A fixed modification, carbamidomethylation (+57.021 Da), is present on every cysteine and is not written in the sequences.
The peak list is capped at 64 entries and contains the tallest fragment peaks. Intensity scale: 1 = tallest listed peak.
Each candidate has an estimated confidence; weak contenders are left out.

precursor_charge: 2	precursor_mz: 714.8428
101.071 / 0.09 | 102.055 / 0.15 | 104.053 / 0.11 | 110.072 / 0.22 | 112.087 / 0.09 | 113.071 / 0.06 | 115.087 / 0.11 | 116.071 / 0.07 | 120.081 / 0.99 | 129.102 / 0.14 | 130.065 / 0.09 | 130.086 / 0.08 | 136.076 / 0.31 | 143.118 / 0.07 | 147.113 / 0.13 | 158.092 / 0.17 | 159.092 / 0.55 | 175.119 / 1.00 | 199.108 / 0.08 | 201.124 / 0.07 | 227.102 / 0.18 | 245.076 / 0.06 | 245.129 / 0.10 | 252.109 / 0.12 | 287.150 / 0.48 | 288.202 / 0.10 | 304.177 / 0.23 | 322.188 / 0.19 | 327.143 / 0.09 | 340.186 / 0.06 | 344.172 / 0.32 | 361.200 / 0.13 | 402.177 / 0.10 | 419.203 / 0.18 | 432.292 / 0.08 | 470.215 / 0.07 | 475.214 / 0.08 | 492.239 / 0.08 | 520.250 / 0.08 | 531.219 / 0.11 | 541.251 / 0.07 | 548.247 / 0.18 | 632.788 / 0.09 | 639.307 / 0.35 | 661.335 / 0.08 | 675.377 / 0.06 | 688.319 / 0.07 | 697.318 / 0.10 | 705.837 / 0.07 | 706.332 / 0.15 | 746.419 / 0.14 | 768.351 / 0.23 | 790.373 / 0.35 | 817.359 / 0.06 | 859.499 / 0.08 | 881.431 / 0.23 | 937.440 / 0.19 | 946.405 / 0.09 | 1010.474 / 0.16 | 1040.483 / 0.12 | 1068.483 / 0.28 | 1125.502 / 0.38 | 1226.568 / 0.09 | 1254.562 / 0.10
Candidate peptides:
* FRDEIEFMWR [0.99]
Chemical formula: C66H93N17O17S; Theoretical neutral mass: 1427.6656 Da; Mass error: +3.8 ppm; Matched intensity: 71%; Backbone bonds with an ion: 8 of 9; Order not shown by the fragments: F1-R2
What each peak is: immonium E 102.055 | immonium M 104.053 | immonium R-17 112.087 | immonium F 120.081 | y1-17 158.092 | immonium W 159.092 | y1 175.119 | int DE 245.076 | b2-17 287.150 | b2 304.177 | y2-17 344.172 | y2 361.200 | b3-17 402.177 | b3 419.203 | y3-17 475.214 | y3 492.239 | a4 520.250 | b4-17 531.219 | b4 548.247 | y9-17(2+) 632.788 | y4 639.307 | b5 661.335 | parent-18(2+) 705.837 | parent-17(2+) 706.332 | y5 768.351 | b6 790.373 | y6 881.431 | b7 937.440 | y7 1010.474 | a8 1040.483 | b8 1068.483 | y8 1125.502 | a9 1226.568 | b9 1254.562

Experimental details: The sample was prepared from Homo sapiens. The proteins were cleaved with trypsin. The spectra were recorded with HCD fragmentation.